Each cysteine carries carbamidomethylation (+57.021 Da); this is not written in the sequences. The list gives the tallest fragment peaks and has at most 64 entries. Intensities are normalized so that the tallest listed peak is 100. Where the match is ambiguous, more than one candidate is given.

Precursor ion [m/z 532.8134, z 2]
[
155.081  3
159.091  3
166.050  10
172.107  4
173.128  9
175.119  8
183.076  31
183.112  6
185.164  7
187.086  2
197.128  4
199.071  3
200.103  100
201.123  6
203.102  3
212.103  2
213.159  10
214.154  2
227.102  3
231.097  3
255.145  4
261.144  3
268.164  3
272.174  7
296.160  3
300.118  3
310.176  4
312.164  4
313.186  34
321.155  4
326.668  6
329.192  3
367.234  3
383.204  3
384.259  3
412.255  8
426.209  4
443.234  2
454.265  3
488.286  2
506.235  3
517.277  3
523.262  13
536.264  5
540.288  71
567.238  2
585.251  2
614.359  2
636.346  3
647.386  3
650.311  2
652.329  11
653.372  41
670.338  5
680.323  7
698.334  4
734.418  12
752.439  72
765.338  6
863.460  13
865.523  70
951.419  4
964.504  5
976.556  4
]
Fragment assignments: 200.103 b(2) | 752.439 y(7) | 540.288 y(5) | 865.523 y(8) | 653.372 y(6) | 313.186 b(3) | 183.076 b(2)-NH3 | 523.262 y(5)-NH3 | 213.159 internal IV | 412.255 b(4) | 175.119 y(1) | 185.164 internal IV-CO | 272.174 y(2) | 976.556 y(9)-NH3 | 172.107 a(2) | 312.164 y(3)-NH3 | 255.145 y(2)-NH3 | 426.209 y(4)-NH3 | 329.192 y(3) | 636.346 y(6)-NH3 | 296.160 b(3)-NH3 | 155.081 internal GP | 384.259 a(4) | 212.103 internal PN | 443.234 y(4)
Candidates:
  AQIVIPNGPR | 99%
Modified residues: none
Precursor mass error: -1.5 ppm
Explained intensity: 74%
Bond coverage: 8 of 9
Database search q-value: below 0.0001
Protein match: Energy-dependent translational throttle protein EttA (ettA, Q5LW96)
Position in protein: 305-314
Taxon: Ruegeria pomeroyi
Measured neutral mass: 1063.612 Da

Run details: The study covers Alteromonas macleodii and Ruegeria pomeroyi DSS-3. The sample: strain: DSS-3; material: cells; medium: acetate. Digestion protease: trypsin. The mass spectrometer used for acquisition was Orbitrap Fusion.